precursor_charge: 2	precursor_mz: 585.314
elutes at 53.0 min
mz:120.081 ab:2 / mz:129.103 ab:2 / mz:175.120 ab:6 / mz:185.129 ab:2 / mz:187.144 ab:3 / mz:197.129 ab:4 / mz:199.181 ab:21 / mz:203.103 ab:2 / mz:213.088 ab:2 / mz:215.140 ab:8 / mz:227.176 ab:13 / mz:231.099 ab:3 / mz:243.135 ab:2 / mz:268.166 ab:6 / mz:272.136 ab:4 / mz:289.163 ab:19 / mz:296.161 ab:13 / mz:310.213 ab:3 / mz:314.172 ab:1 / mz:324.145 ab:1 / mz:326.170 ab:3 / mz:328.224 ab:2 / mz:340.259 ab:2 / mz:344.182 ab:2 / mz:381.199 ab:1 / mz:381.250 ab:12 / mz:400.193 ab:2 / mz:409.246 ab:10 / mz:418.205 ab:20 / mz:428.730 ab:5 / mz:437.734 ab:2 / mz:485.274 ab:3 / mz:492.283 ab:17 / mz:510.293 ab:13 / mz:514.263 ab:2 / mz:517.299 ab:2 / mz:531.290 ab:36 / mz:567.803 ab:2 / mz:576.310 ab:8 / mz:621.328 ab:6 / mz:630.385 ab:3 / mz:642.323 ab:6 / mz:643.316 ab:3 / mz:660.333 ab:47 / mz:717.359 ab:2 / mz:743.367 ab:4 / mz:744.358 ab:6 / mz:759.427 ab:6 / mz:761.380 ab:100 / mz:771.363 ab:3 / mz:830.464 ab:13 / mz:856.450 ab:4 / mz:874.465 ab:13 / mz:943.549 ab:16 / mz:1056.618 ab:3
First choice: (pyro)-QALLTELENR, secure, 99%
PTMs: cyclisation to pyroglutamate on the N-terminus; Formula: C50H84N14O18; Share of listed intensity explained: 87%; Bonds covered: 7 of 9; Species: Homo sapiens; Precursor neutral mass: 1168.613 Da; Order not shown by the fragments: Q1-L3
Assignments: 175.120 y1, 185.129 AL internal, 187.144 LT-CO internal, 197.129 LT-H2O internal, 199.181 LL-CO internal, 203.103 TE-CO internal, 213.088 TE-H2O internal, 215.140 LT internal, 227.176 LL internal, 231.099 TE internal, 243.135 EL internal, 268.166 a3, 272.136 y2-NH3, 289.163 y2, 296.161 b3, 310.213 LLT-H2O internal, 326.170 LTE-H2O internal, 328.224 LLT internal, 344.182 LTE internal, 381.250 a4, 400.193 y3-H2O, 409.246 b4, 418.205 y3, 428.730 y7-H2O(2+), 437.734 y7(2+), 485.274 y8-H2O(2+), 492.283 b5-H2O, 510.293 b5, 514.263 y4-NH3, 531.290 y4, 576.310 prec-H2O(2+), 621.328 b6-H2O, 642.323 y5-H2O, 660.333 y5, 743.367 y6-H2O, 744.358 y6-NH3, 761.380 y6, 856.450 y7-H2O, 874.465 y7

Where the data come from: Organism(s): Homo sapiens. enzyme=trypsin. Fragmented by HCD.